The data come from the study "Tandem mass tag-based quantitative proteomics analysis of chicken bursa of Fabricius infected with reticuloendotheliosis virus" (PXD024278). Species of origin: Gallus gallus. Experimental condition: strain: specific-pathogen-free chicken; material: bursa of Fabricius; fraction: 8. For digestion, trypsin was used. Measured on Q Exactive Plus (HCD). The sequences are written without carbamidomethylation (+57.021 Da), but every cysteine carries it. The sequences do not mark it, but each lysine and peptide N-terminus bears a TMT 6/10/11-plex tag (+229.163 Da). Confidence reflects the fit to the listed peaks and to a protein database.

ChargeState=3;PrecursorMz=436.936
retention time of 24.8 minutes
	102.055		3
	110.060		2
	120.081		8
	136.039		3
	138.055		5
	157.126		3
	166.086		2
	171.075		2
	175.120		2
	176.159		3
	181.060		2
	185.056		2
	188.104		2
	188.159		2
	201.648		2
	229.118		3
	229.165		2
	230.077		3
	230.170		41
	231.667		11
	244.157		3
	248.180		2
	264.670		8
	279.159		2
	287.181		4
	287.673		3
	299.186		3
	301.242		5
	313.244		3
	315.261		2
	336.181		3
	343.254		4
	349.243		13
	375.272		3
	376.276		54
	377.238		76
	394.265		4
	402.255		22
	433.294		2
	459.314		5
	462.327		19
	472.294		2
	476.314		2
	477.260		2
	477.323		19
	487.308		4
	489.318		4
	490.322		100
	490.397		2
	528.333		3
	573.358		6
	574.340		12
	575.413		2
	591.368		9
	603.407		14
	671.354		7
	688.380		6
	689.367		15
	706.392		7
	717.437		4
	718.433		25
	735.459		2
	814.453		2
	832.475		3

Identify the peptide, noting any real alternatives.
1. FIIDNTK (almost certain)

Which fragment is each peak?
376.276 [y1], 477.323 [y2], 591.368 [y3], 706.392 [y4], 377.238 [b1], 490.322 [b2], 603.407 [b3], 718.433 [b4], 832.475 [b5], 459.314 [y2-18], 573.358 [y3-18], 574.340 [y3-17], 287.181 [y3-18^2+], 287.673 [y3-17^2+], 688.380 [y4-18], 689.367 [y4-17], 349.243 [a1], 462.327 [a2], 575.413 [a3], 229.118 [internal ID], 230.077 [internal DN], 120.081 [imm. F], 230.170 [intact tag]

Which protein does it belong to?
Phospholipase A-2-activating protein (PLAA, A0A8V0XVG5), residues 500 to 506.

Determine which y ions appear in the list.
y1, y2, y3 and y4.

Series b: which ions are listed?
b1, b2, b3, b4 and b5.